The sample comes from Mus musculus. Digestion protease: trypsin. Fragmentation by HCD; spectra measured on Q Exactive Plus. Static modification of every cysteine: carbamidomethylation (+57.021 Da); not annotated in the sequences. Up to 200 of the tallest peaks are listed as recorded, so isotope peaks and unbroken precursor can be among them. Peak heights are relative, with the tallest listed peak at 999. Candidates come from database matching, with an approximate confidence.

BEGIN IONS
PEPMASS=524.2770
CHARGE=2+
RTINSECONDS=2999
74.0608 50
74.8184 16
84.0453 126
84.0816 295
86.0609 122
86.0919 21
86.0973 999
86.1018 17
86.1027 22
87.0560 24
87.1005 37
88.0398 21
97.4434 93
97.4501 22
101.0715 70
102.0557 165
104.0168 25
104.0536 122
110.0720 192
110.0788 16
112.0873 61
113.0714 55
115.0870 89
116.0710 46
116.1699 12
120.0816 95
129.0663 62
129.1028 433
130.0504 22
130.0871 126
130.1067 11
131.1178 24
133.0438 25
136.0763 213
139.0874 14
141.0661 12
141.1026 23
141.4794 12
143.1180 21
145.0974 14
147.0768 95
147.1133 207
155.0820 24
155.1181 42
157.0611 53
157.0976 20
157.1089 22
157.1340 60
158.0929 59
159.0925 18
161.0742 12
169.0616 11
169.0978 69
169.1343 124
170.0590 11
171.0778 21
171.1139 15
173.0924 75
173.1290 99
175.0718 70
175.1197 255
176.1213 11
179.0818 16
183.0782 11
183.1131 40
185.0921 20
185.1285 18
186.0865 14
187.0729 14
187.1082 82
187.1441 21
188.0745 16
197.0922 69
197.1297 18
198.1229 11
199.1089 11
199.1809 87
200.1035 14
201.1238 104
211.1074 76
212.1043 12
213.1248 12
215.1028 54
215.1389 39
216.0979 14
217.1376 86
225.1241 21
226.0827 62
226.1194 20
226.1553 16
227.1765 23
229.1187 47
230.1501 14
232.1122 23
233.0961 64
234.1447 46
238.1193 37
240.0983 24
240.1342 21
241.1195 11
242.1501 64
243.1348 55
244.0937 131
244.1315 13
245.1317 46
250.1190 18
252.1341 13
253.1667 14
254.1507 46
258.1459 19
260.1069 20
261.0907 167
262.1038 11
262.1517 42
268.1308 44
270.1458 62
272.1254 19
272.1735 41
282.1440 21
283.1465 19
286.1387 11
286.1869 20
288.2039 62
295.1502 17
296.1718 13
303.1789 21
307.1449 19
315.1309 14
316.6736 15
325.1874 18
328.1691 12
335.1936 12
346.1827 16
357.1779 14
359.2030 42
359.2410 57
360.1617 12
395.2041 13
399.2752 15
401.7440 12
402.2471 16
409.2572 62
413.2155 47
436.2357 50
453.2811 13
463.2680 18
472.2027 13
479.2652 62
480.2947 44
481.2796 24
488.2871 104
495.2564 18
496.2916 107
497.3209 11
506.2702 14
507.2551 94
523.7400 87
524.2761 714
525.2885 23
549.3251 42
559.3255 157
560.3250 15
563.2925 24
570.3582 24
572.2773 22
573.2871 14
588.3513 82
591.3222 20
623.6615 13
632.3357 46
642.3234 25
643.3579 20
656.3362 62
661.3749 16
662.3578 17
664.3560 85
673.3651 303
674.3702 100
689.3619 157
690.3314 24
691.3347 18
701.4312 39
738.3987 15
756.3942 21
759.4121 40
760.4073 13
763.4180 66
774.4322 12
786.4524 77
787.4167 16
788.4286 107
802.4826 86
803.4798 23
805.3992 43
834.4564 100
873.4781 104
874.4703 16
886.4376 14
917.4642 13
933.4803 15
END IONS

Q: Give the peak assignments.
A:
immonium E-H2O: 84.05
immonium L/I: 86.10
immonium N: 87.06
immonium E: 102.06
immonium R-NH3: 112.09
a2: 147.08
b2-H2O: 157.06
y1-H2O: 157.11
y1-NH3: 158.09
b2: 175.07
y1: 175.12
y1 isotope: 176.12
b3-H2O: 244.09
b3: 262.10
int AEA: 272.13
y2: 288.20
int NAE: 315.13
b4-H2O: 357.18
y3: 359.24
b5-NH3: 472.20
y4: 488.29
precursor++: 524.28
y5: 559.33
y5 isotope: 560.33
y6-NH3: 656.34
y6: 673.37
y6 isotope: 674.37
y7: 786.45
y8: 873.48

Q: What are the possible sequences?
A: SSSLNAEAIR
Match confidence: very high
Alternatives: n/a

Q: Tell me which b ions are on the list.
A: b2 and b3.

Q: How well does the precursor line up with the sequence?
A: A theoretical m/z of 524.2751 puts the error at +3.6 ppm.